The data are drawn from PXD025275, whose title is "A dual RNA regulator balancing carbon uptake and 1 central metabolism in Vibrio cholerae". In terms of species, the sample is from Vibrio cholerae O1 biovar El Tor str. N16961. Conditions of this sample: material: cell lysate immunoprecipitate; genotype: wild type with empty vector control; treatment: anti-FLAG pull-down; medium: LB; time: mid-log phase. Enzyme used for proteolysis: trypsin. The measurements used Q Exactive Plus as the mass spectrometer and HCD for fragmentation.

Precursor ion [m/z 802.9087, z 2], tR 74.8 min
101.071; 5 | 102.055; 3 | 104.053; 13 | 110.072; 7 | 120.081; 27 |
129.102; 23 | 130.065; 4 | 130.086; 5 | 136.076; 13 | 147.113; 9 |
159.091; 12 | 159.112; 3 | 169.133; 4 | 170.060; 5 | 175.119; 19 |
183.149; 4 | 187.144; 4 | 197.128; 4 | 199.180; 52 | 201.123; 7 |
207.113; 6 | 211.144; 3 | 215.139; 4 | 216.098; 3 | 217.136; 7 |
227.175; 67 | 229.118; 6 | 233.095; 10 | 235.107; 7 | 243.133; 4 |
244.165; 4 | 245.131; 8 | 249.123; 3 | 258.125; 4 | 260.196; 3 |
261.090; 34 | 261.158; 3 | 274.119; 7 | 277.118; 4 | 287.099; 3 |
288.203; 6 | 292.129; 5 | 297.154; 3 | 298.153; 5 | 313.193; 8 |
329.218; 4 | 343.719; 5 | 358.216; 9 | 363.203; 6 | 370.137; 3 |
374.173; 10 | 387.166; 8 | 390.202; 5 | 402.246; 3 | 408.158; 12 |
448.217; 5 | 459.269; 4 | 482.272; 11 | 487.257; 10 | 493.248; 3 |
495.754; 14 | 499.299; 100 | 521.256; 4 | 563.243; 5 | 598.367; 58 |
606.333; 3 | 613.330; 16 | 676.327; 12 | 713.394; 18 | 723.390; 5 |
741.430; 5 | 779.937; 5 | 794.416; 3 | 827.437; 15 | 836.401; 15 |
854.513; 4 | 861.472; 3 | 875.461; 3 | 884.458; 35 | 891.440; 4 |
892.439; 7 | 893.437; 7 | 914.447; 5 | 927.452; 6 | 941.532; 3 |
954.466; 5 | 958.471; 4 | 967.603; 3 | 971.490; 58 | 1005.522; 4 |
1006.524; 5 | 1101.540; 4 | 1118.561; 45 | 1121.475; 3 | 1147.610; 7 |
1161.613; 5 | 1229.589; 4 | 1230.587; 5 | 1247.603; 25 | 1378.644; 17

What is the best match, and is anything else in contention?
LLMEFSGNDVPNLR [confident]

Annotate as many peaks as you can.
ion	m/z
imm E	102.055
imm M	104.053
imm F	120.081
int. VP-28	169.133
y1	175.119
int. VP	197.128
a2	199.180
int. FS-28	207.113
int. LM-28	217.136
b2	227.175
int. ME-28	233.095
int. FS	235.107
int. LM	245.131
int. EF-28	249.123
int. ME	261.090
int. FSG-18	274.119
int. EF	277.118
int. GND	287.099
y2	288.203
int. FSG	292.129
b3	358.216
int. LME	374.173
y3	402.246
int. MEF	408.158
y4-17	482.272
b4	487.257
y4	499.299
y5	598.367
y6	713.394
y7	827.437
y8	884.458
y9-17	954.466
y9	971.490
y10-17	1101.540
y10	1118.561
y11-18	1229.589
y11-18 M+1	1230.587
y11	1247.603
y12	1378.644

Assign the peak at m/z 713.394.
For m/z 713.394, the assignment is y6: the last 6 residues (DVPNLR), charge 1+.

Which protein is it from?
Chromosomal replication initiator protein DnaA (dnaA, Q9KVX6), residues 62 to 75.